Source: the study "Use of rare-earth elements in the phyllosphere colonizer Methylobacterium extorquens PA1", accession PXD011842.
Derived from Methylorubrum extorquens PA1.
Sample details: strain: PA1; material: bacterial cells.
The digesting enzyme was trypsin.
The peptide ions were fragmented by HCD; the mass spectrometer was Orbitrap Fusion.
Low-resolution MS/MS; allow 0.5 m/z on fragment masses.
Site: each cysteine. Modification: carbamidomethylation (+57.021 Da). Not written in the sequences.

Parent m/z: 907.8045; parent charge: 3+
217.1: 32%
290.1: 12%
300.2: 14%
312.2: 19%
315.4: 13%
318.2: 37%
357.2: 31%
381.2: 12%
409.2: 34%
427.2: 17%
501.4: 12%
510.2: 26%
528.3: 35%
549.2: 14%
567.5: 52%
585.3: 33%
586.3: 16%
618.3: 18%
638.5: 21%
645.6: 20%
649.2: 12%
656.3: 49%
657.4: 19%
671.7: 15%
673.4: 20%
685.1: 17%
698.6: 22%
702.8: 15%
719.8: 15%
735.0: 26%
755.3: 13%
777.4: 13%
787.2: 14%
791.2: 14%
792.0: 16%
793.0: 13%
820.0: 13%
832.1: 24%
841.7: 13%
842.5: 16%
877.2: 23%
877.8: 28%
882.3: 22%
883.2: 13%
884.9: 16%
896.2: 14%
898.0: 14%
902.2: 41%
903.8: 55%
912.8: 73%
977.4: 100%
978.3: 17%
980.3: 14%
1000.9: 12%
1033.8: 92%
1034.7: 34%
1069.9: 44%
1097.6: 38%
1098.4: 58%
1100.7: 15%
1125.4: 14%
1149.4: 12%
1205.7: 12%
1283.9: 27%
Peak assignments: 1283.9: y12, 792.0: y15^2 +DAI, 841.7: y16^2 +V, 877.2: y17^2 +A, 912.8: y18^2 +A, 977.4: y19^2 +E, 1033.8: y20^2 +I, 1097.6: y22^2 +GA, 1205.7: y24^2 +DT, 312.2: b3 +[-17.0265]-QVT, 427.2: b4 +D, 528.3: b5 +T, 585.3: b6 +G, 656.3: b7 +A, 719.8: b15^2, 409.2: b4-18 or y7^2, 902.2: precursor-18^3, 586.3: b6 isotope, 657.4: b7 isotope
Shortlist:
  [-17.0265]-QVTDTGAIEAAVDAIIAANPDKVEQAK | 99%
Mods: cyclisation to pyroglutamate on the N-terminus
Elemental formula: C117H193N31O43
Calculated monoisotopic mass: 2720.3869 Da
Precursor mass error: +1.8 ppm
Intensity explained: 42%
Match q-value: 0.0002
Organism: Methylorubrum extorquens
Precursor neutral mass: 2720.392 Da
Order taken from the database: Q1-T3, D13-I15, I16-K27